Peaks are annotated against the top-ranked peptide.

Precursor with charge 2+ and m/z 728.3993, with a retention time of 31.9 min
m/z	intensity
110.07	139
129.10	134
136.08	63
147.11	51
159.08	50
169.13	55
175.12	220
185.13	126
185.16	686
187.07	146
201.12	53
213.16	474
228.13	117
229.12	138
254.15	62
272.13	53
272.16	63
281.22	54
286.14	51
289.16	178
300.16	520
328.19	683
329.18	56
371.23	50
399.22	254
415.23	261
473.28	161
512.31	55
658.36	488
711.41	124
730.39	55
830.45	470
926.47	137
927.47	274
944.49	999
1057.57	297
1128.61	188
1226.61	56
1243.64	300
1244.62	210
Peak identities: 175.12 [y1+ +R] | 289.16 [y2+ +N] | 473.28 [y4+ +AL] | 658.36 [y6+ +GQ] | 830.45 [y8+ +TA] | 944.49 [y9+ +N] | 1057.57 [y10+ +L] | 1128.61 [y11+ +A] | 1243.64 [y12+ +D] | 213.16 [b2+ +VL] | 328.19 [b3+ +D] | 399.22 [b4+ +A] | 512.31 [b5+ +L] | 272.13 [y2-NH3+] | 926.47 [y9-H2O+] | 927.47 [y9-NH3+] | 1226.61 [y12-NH3+] | 185.16 [a2+] | 371.23 [a4+] | 159.08 [DA-CO internal] | 185.13 [AL internal] | 187.07 [DA internal] | 201.12 [LD-CO internal] | 228.13 [LN internal] | 229.12 [LD internal] | 300.16 [LDA internal] | 329.18 [LNT internal]
Best candidate: VLDALNTAGQALNR - 99%
Mods: none
Mass error: -0.1 ppm
Species: Salmonella enterica
Precursor neutral mass: 1454.784 Da
Residues the ladder does not order: V1-L2, T7-A8, G9-Q10, A11-L12

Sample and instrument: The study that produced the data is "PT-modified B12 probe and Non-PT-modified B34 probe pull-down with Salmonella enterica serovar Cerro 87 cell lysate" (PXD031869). Origin (species): Salmonella enterica subsp. enterica serovar Cerro. Streptavidin bead pull-down with biotinylated DNA probes, SDS-PAGE, in-gel trypsin digestion, Strata X desalting, nano-LC C18 (44 min gradient), Q Exactive HCD MS/MS, Mascot search. Conditions of this sample: strain: Cerro 87; material: cell lysate pull-down; medium: LB; treatment: PT-modified DNA probe B12 pull-down. Digested with trypsin. The spectra were recorded on Q Exactive.